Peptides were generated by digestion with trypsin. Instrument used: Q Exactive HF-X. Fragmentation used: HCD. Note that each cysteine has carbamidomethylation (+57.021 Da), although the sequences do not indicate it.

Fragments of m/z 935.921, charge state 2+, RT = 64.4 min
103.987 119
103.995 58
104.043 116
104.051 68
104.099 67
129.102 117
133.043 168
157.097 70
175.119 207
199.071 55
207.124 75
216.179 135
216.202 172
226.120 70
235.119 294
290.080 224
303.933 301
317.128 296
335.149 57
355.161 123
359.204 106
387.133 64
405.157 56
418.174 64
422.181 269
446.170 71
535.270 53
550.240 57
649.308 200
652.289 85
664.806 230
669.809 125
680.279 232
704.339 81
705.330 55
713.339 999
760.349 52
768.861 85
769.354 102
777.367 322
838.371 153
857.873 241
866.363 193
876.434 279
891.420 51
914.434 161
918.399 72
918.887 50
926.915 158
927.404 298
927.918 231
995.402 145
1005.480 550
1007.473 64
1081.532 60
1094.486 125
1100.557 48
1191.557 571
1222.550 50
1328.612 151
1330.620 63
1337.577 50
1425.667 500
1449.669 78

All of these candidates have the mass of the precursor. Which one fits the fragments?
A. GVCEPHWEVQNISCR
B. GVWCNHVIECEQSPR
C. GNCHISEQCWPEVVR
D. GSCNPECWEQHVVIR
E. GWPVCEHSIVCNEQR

GVCEPHWEVQNISCR, labeled A. How many b and y ions match? 22 for A, 4 for B, 1 for C, 1 for D and 3 for E.

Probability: 0.99
Peak annotations: 713.339 y11(2+), 1191.557 y9, 1005.480 y8, 1425.667 y11, 777.367 y6, 927.404 precursor-NH3(2+), 317.128 b3, 235.119 int PH, 876.434 y7, 422.181 y3, 857.873 y13(2+), 680.279 b6, 664.806 y10(2+), 290.080 int CE, 175.119 y1, 649.308 y5, 866.363 b7, 133.043 imm C(cam), 926.915 precursor-H2O(2+), 838.371 a7, 1328.612 y10, 995.402 b8, 1094.486 b9, 129.102 a2, 769.354 y12-NH3(2+), 652.289 a6, 704.339 y11-H2O(2+), 1449.669 b12, 207.124 int PH-CO, 446.170 b4, 157.097 b2, 387.133 int CEP, 418.174 a4, 335.149 y2, 550.240 int EPHW, 405.157 y3-NH3, 535.270 y4, 760.349 y6-NH3